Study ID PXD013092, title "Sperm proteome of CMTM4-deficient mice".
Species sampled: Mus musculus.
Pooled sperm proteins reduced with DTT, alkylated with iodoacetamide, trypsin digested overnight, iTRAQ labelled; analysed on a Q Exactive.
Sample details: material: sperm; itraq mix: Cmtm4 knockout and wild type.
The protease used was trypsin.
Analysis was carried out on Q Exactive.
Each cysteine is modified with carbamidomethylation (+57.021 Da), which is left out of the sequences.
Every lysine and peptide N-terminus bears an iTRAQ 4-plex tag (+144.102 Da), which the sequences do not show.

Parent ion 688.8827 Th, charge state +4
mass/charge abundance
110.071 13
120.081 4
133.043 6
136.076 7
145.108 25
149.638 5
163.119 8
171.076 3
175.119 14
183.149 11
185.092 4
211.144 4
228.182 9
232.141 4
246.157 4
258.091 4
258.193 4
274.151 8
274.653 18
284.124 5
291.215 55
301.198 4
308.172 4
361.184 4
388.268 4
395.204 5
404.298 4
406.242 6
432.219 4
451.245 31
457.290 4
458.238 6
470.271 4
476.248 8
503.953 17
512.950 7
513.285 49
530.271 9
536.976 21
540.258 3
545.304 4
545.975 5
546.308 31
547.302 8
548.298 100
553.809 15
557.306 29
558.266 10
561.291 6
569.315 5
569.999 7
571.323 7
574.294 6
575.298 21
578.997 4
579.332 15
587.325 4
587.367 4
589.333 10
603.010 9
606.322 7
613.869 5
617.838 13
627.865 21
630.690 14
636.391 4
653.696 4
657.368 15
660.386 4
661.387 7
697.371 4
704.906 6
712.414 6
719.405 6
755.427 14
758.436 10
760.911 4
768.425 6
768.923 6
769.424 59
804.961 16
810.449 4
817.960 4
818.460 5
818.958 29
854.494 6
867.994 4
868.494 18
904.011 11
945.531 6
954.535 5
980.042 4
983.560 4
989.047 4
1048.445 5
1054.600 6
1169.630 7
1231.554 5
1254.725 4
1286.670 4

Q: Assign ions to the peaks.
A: 133.04 (immonium C(cam)), 145.11 (cleaved tag), 183.15 (PL-CO internal), 185.09 (SP internal), 211.14 (PL internal), 258.09 (PC internal), 274.65 (y3++), 284.12 (PGE internal), 291.22 (y1), 451.25 (y2), 470.27 (b11+++), 513.29 (b12+++), 546.31 (b13+++), 548.30 (y3), 561.29 (b3), 579.33 (b14+++), 603.01 (b15+++), 627.87 (b9++), 661.39 (y4), 704.91 (b11++), 758.44 (y5), 760.91 (b12-NH3++), 769.42 (b12++), 810.45 (b13-NH3++), 818.96 (b13++), 868.49 (b14++), 904.01 (b15++), 945.53 (b16-H2O++), 954.54 (b16++), 989.05 (b17-H2O++), 1254.73 (b9)

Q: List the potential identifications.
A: MERPGPGIKPGEVVATSPLPCK
Assignment confidence: 98%
Close rivals: none found

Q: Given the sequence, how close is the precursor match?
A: Against the calculated m/z of 688.8858, the error is -4.5 ppm.

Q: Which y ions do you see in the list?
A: y1, y2, y3, y4 and y5.